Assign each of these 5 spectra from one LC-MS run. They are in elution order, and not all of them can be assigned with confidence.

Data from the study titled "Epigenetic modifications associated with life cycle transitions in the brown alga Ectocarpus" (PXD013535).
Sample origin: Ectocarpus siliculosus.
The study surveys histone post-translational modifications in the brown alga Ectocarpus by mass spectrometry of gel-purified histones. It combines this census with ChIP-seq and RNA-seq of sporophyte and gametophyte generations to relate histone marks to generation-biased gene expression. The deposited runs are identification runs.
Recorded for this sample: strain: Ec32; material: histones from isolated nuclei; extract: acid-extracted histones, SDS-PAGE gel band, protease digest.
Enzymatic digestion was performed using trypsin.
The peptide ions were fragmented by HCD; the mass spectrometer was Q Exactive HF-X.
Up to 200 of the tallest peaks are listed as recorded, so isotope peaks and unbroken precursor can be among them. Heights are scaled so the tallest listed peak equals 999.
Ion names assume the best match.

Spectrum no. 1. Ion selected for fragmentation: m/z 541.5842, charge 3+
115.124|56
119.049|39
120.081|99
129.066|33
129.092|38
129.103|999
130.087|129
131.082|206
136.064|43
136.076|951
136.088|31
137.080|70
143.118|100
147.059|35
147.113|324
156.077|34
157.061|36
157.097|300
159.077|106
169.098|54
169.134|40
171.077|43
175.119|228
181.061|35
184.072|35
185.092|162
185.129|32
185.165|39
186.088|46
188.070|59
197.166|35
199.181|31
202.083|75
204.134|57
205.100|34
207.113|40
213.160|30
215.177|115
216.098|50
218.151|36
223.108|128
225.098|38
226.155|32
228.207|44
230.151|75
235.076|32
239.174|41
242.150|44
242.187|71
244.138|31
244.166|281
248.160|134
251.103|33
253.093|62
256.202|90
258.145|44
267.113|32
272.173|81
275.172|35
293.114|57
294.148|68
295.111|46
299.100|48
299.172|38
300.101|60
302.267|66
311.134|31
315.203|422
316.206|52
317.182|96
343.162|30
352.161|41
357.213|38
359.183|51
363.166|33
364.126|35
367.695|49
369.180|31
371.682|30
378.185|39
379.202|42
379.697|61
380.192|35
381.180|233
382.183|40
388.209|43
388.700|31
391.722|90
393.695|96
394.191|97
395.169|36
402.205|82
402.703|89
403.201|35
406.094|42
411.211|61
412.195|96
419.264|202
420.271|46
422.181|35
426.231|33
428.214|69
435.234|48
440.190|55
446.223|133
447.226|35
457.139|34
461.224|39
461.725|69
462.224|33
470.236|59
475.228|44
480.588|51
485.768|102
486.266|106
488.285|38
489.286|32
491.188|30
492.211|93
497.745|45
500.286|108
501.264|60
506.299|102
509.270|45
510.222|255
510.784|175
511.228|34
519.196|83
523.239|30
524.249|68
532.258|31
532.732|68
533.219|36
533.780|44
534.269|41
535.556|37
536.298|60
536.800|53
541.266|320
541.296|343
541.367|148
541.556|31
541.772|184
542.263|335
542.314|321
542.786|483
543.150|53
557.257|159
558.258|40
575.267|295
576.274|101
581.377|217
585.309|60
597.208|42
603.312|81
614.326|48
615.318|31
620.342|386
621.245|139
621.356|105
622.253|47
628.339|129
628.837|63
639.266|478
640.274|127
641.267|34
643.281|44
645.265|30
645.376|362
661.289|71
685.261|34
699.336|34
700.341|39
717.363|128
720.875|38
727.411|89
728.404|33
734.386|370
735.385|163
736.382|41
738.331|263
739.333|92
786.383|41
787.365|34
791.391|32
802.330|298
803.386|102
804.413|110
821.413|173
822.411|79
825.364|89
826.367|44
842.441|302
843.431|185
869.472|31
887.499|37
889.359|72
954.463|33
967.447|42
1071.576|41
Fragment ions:
147.113 y1 +K
294.148 y2 +M(ox)
381.180 y3 +S
510.222 y4 +E
639.266 y5 +E
802.330 y6 +Y
889.359 y7 +S
256.202 b2 +K(me)I
419.264 b3 +Y
506.299 b4 +S
620.342 b5 +N
734.386 b6 +N
367.695 b6 2+
821.413 b7 +S
411.211 b7 2+
557.257 b9 2+ +YE
129.103 y1-H2O
130.087 y1-NH3
230.151 y2-CH4SO
317.182 y3-CH4SO
363.166 y3-H2O
446.223 y4-CH4SO
492.211 y4-H2O
575.267 y5-CH4SO
311.134 y5-H2O 2+
738.331 y6-CH4SO
825.364 y7-CH4SO
239.174 b2-NH3
488.285 b4-H2O
603.312 b5-NH3
717.363 b6-NH3
359.183 b6-NH3 2+
402.205 b7-H2O 2+
402.703 b7-NH3 2+
967.447 b8-NH3
115.124 a1
228.207 a2
136.076 immonium Y
137.080 immonium Y isotope
382.183 y3 isotope
403.201 b7-NH3 2+ isotope
420.271 b3 isotope
447.226 y4-CH4SO isotope
511.228 y4 isotope
576.274 y5-CH4SO isotope
640.274 y5 isotope
735.385 b6 isotope
739.333 y6-CH4SO isotope
822.411 b7 isotope
826.367 y7-CH4SO isotope
ID: K(me)IYSNNSYEESM(ox)K
Reliability: highly likely, 85%
Mass error: +0.9 ppm

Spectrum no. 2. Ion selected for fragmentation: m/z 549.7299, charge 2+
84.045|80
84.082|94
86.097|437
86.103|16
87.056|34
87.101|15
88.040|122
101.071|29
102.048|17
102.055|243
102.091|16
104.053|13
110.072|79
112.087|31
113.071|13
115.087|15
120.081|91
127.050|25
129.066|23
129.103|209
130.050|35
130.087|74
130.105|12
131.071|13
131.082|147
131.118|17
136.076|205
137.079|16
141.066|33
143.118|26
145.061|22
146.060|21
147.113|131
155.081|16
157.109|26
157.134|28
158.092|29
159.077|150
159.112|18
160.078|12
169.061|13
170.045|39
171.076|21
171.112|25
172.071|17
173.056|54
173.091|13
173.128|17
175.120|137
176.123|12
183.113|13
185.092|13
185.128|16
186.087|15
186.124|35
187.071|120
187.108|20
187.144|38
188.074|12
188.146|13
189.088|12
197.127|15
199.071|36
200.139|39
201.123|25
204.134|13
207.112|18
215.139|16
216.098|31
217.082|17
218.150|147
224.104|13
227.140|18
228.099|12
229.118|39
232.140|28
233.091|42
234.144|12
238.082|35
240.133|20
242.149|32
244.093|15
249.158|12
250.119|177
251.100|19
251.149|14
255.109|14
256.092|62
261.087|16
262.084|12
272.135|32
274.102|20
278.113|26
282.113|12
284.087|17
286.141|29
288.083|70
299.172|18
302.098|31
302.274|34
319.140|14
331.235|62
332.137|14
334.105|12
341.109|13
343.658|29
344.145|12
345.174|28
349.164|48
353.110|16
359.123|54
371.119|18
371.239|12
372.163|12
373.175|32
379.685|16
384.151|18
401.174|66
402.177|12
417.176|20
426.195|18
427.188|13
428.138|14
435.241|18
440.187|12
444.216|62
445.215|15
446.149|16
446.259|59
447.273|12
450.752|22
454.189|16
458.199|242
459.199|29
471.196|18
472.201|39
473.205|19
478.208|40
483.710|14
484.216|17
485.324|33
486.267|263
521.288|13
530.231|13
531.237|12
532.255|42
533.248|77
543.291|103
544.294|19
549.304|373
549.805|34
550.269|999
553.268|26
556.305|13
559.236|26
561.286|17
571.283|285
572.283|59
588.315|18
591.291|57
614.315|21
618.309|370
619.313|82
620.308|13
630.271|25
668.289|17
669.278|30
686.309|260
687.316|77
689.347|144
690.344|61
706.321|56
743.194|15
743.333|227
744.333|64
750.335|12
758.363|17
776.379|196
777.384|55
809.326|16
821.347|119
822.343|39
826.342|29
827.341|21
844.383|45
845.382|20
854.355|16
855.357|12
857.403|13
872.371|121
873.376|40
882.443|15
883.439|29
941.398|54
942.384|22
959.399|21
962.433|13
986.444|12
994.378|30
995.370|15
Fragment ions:
175.120 y1 +R
349.164 y2 +C(pam)
478.208 y3 +E
591.291 y4 +L
706.321 y5 +D
821.347 y6 +D
278.113 b2 +NY
157.109 y1-H2O
158.092 y1-NH3
332.137 y2-NH3
483.710 y7-H2O 2+
261.087 b2-NH3
87.056 a1
250.119 a2
84.045 immonium E-H2O
86.097 immonium L/I
88.040 immonium D
102.055 immonium E
112.087 immonium R-NH3
136.076 immonium Y
87.101 immonium L/I isotope
137.079 immonium Y isotope
176.123 y1 isotope
ID: NYDDLEC(pam)R
Reliability: more likely than not, 75%

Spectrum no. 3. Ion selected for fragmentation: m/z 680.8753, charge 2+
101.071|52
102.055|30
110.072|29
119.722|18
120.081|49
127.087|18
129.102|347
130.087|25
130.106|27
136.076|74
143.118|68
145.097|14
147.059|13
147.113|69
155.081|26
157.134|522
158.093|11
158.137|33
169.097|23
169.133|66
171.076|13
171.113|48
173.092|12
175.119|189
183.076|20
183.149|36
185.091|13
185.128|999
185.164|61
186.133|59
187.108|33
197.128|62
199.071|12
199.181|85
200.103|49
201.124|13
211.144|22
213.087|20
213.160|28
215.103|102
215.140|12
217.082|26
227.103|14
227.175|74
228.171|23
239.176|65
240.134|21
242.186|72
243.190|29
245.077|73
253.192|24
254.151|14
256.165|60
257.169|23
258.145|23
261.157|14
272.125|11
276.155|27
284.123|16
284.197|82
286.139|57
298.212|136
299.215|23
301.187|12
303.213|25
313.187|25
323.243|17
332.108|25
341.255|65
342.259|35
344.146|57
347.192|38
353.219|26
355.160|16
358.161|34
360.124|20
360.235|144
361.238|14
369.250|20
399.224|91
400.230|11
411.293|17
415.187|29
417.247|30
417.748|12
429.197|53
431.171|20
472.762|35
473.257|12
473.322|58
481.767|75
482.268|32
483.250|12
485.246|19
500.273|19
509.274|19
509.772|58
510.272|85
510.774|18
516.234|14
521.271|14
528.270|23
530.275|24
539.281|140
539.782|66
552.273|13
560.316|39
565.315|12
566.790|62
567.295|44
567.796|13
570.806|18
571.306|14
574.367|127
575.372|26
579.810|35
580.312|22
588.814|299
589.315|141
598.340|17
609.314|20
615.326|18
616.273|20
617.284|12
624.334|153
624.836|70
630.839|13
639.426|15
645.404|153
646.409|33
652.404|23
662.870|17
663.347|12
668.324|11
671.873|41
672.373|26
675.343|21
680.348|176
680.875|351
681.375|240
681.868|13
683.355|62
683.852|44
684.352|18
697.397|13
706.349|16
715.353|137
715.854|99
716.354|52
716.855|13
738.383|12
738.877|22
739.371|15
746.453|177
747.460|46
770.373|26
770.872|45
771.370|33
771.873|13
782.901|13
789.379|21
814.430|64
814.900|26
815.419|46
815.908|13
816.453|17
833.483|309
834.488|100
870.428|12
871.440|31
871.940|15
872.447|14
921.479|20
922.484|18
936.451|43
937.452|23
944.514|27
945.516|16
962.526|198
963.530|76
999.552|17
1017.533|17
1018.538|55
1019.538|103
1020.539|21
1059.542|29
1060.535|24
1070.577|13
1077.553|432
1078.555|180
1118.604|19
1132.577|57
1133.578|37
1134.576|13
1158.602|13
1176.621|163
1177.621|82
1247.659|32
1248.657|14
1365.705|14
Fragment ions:
175.119 y1 +R
303.213 y2 +K
360.235 y3 +G
473.322 y4 +I
574.367 y5 +T
645.404 y6 +A
746.453 y7 +T
833.483 y8 +S
417.247 y8 2+
962.526 y9 +E
481.767 y9 2+
1077.553 y10 +D
539.281 y10 2+
1176.621 y11 +V
588.814 y11 2+
1247.659 y12 +A
624.334 y12 2+
185.128 b2 +LA
284.197 b3 +V
399.224 b4 +D
528.270 b5 +E
158.093 y1-NH3
816.453 y8-NH3
944.514 y9-H2O
472.762 y9-H2O 2+
473.257 y9-NH3 2+
1059.542 y10-H2O
530.275 y10-H2O 2+
1158.602 y11-H2O
579.810 y11-H2O 2+
615.326 y12-H2O 2+
870.428 b9-H2O
157.134 a2
500.273 a5
671.873 precursor-H2O 2+
680.875 precursor 2+
143.118 int AV-CO
145.097 int TA-CO
155.081 int TA-H2O
171.113 int AV
173.092 int TA
187.108 int VD-CO
197.128 int TI-H2O
199.071 int ES-H2O
215.103 int VD
215.140 int TI
217.082 int ES
245.077 int DE
286.139 int AVD
332.108 int DES
344.146 int VDE
102.055 immonium E
158.137 a2 isotope
186.133 b2 isotope
361.238 y3 isotope
400.230 b4 isotope
417.748 y8 2+ isotope
482.268 y9 2+ isotope
539.782 y10 2+ isotope
575.372 y5 isotope
580.312 y11-H2O 2+ isotope
589.315 y11 2+ isotope
624.836 y12 2+ isotope
646.409 y6 isotope
672.373 precursor-H2O 2+ isotope
681.375 precursor 2+ isotope
747.460 y7 isotope
834.488 y8 isotope
945.516 y9-H2O isotope
963.530 y9 isotope
1078.555 y10 isotope
1177.621 y11 isotope
1248.657 y12 isotope
ID: LAVDESTATIGKR
Reliability: almost certain, 99%
Mass error: +0.2 ppm

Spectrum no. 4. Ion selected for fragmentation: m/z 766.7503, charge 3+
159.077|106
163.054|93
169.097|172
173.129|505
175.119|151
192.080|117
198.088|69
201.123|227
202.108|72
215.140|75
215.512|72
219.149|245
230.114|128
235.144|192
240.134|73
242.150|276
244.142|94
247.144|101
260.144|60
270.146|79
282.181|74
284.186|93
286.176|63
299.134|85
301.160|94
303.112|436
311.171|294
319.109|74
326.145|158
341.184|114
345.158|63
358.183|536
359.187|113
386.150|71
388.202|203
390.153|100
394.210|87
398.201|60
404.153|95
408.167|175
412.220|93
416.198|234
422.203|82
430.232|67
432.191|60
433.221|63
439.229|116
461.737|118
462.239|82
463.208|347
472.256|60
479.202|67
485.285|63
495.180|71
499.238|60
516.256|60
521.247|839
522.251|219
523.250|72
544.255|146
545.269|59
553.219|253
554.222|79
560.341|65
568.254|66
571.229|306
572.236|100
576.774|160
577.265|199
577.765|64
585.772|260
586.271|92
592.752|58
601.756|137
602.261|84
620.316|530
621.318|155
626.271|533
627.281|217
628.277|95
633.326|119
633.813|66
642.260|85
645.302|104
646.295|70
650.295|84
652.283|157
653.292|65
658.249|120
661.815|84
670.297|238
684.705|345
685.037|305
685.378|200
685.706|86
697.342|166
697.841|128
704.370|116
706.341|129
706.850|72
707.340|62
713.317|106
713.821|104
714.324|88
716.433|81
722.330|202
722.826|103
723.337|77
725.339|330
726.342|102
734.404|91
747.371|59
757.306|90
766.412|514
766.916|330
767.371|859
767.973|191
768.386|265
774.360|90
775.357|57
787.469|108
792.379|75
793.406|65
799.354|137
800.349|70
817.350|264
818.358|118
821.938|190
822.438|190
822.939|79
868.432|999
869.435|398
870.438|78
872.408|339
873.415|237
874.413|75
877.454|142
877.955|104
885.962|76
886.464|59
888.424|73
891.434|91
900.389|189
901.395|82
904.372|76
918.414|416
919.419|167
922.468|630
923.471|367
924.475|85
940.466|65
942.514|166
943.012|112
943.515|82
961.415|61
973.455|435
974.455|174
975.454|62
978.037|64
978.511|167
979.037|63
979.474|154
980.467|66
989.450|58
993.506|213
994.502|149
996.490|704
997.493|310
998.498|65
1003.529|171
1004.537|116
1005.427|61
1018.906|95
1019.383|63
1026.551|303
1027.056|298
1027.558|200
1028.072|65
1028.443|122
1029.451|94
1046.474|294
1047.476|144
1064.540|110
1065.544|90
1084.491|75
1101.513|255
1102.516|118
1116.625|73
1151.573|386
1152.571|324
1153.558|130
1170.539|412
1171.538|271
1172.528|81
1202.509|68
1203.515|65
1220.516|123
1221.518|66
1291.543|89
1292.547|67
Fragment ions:
560.341 y5
716.433 y7 +GV
787.469 y8 +A
821.938 y16 2+
885.962 y17 2+ +Q
942.514 y18 2+ +L
978.037 y19 2+ +A
1026.551 y20 2+ +P
684.705 y20 3+
247.144 b2 +VF
877.454 y17-NH3 2+
219.149 a2
685.037 y20 3+ isotope
685.378 y20 3+ 2nd isotope
685.706 y20 3+ 3rd isotope
822.438 y16 2+ isotope
822.939 y16 2+ 2nd isotope
877.955 y17-NH3 2+ isotope
886.464 y17 2+ isotope
943.012 y18 2+ isotope
943.515 y18 2+ 2nd isotope
1027.056 y20 2+ isotope
1027.558 y20 2+ 2nd isotope
ID: VFPALQGGPHEHQIAGVATQLK
Reliability: about even, 45%

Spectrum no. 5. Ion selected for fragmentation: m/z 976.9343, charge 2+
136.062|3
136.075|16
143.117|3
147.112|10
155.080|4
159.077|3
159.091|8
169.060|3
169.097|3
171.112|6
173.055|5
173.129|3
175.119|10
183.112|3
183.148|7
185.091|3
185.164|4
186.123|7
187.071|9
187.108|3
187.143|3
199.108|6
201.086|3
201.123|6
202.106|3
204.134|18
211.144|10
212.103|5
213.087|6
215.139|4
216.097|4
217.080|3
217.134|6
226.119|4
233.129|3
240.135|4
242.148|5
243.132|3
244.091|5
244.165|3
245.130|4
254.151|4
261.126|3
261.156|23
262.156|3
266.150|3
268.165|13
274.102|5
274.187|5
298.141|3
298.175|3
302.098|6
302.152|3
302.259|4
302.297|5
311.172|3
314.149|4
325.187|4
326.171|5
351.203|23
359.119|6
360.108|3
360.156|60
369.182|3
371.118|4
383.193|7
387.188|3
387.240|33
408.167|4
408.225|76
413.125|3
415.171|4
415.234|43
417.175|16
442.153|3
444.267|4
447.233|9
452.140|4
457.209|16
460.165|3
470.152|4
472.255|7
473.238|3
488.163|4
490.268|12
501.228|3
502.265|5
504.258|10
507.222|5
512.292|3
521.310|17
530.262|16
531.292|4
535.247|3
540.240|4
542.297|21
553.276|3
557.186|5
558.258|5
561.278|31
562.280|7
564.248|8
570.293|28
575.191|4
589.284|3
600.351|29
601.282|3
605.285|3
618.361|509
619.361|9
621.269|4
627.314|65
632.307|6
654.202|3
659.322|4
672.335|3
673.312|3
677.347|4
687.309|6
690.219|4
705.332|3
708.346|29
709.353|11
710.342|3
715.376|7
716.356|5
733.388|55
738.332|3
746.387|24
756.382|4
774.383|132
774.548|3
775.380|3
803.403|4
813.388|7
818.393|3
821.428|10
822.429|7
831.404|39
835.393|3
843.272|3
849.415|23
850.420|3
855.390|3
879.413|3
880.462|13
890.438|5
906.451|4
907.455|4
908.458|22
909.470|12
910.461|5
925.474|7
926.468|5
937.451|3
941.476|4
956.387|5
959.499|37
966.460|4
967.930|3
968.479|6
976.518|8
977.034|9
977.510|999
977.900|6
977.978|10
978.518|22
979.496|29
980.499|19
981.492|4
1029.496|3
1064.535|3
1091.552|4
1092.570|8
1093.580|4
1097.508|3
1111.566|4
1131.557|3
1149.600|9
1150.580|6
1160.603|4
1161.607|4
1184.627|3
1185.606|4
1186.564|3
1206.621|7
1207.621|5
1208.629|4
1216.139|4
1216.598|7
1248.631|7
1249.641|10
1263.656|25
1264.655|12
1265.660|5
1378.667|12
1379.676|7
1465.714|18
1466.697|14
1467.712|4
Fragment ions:
147.112 y1 +K
204.134 y2 +G
261.156 y3 +G
447.233 y4 +W
504.258 y5 +G
561.278 y6 +G
708.346 y7 +F
821.428 y8 +L
908.458 y9 +S
979.496 y10 +A
1092.570 y11 +I
1149.600 y12 +G
1206.621 y13 +G
1263.656 y14 +G
1378.667 y15 +D
1465.714 y16 +S
173.055 b2 +N(deam)G
302.098 b3 +E
359.119 b4 +G
488.163 b5 +E
575.191 b6 +S
690.219 b7 +D
186.123 y2-H2O
187.108 y2-NH3
890.438 y9-H2O
470.152 b5-H2O
557.186 b6-H2O
843.272 b10-H2O
274.102 a3
460.165 a5
967.930 precursor-H2O 2+
159.091 immonium W
562.280 y6 isotope
709.353 y7 isotope
822.429 y8 isotope
980.499 y10 isotope
1093.580 y11 isotope
1207.621 y13 isotope
1208.629 y13 2nd isotope
1264.655 y14 isotope
1265.660 y14 2nd isotope
1379.676 y15 isotope
ID: N(deam)GEGESDGGGIASLFGGWGGK
Reliability: almost certain, 98%
Mass error: -0.4 ppm